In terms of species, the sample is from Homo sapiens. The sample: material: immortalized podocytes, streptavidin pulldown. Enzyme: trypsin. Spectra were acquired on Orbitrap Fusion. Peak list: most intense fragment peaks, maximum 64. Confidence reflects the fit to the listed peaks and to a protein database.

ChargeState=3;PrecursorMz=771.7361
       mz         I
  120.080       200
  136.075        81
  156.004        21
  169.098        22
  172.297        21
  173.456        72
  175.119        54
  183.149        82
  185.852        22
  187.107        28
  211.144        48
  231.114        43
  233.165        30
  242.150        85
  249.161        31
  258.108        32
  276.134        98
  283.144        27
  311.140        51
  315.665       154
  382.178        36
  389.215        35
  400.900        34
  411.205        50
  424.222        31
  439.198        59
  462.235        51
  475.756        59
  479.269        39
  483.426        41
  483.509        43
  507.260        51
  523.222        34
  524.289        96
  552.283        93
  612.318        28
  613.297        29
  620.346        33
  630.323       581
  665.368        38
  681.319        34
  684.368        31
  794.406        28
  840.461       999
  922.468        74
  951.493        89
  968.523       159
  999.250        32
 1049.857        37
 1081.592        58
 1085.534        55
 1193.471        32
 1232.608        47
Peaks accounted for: imm. F = 120.080, imm. Y = 136.075, int(PA) = 169.098, y1 = 175.119, int(PL-CO) = 183.149, int(PL) = 211.144, int(IQ) = 242.150, int(GEA) = 258.108, b3 = 276.134, int(FY-CO) = 283.144, int(FY) = 311.140, y6^2+ = 315.665, int(AFY) = 382.178, a4 = 411.205, int(FYL) = 424.222, b4 = 439.198, y4 = 462.235, y9-H2O^2+ = 475.756, a5 = 524.289, b5 = 552.283, y6-H2O = 612.318, y6-NH3 = 613.297, y6 = 630.323, b6 = 665.368, y8 = 840.461, b9 = 922.468, y9-NH3 = 951.493, y9 = 968.523, y10 = 1081.592, b10 = 1085.534, b11 = 1232.608
Potential peptides:
* GAFYLLGEAYFIQPLPAASER [0.99]
PTMs: none
Cleavages seen: 12 of 20
Protein match: A disintegrin and metalloproteinase with thrombospondin motifs 1 (ADAMTS1, Q9UHI8)
Protein positions: 147-167
Species: Homo sapiens
Measured neutral mass: 2312.186 Da
Stretches of unproven order: G1-F3, G7-A9, P14-L15, P16-A17, A18-E20